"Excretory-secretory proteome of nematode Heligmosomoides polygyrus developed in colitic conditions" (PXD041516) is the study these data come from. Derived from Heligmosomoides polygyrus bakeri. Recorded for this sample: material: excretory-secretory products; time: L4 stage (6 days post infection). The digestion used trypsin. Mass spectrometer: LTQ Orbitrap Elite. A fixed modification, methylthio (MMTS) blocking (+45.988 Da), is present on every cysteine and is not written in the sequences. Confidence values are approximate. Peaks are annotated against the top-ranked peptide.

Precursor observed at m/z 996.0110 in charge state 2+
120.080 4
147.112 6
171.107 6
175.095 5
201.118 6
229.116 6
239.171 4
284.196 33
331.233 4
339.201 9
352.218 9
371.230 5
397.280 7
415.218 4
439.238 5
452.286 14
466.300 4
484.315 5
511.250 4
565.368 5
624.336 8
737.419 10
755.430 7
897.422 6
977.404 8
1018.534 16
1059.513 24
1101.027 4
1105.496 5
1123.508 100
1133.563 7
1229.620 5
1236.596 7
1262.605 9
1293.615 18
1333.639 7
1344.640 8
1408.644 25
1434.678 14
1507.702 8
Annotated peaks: 147.112 y1 +K | 331.233 y3 +AI | 897.422 y8 | 1123.508 y10 +PE | 1236.596 y11 +L | 1293.615 y12 +G | 1408.644 y13 +D | 1507.702 y14 +V | 284.196 b3 +GLI | 397.280 b4 +L | 484.315 b5 +S | 755.430 b8 +VDG | 1059.513 y10-CH4SO | 1105.496 y10-H2O | 1229.620 y12-CH4SO | 1344.640 y13-CH4SO | 466.300 b5-H2O | 565.368 b6-H2O | 737.419 b8-H2O | 415.218 internal LSVD
Best hit: GLILSVDGLPENSSMM[+15.9949]AIK (55%); GLILSVDGLPENSSM[+15.9949]MAIK (40%)
Positional isomers that this scan does not fully resolve.
Observed mass: 1990.007 Da